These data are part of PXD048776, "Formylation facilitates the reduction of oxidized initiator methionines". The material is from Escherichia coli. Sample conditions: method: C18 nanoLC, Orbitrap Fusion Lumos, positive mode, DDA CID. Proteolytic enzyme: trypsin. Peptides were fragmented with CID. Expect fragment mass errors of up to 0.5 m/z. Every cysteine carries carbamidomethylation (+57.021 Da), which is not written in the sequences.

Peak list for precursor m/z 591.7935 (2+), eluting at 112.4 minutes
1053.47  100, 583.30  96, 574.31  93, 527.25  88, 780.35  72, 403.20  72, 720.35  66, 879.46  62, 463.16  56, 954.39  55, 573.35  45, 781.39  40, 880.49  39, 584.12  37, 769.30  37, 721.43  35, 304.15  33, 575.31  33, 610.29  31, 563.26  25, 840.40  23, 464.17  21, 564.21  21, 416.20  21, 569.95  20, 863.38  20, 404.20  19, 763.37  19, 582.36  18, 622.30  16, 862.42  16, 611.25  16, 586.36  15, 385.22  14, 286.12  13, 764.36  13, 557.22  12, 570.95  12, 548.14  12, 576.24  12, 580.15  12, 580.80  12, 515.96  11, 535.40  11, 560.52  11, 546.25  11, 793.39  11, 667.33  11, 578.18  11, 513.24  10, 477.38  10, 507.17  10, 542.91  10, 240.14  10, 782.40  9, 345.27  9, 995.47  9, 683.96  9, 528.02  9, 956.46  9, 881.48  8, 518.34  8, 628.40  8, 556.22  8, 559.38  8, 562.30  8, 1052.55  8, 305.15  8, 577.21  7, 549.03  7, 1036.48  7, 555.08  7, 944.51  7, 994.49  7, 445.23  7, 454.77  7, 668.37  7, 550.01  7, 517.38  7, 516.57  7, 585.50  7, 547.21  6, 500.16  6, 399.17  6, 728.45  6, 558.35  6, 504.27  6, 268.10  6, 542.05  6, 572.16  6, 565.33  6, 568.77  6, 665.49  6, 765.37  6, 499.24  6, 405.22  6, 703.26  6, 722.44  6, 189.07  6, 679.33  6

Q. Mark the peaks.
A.
189.07  y2
286.12  y3-18
304.15  y3
385.22  y4-18
403.20  y4
404.20  y4 13C
445.23  b4-18
463.16  b4
464.17  b4 13C
573.35  y6
610.29  b5
611.25  b5 13C
667.33  b6
720.35  y7
721.43  y7 13C
763.37  b7-17
780.35  b7
781.39  b7 13C
862.42  b8-17
879.46  b8
880.49  b8 13C
994.49  b9

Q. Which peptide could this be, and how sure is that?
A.
1. NSNFFGLVDGL: confident, 99%

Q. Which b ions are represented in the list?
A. b4, b5, b6, b7, b8 and b9.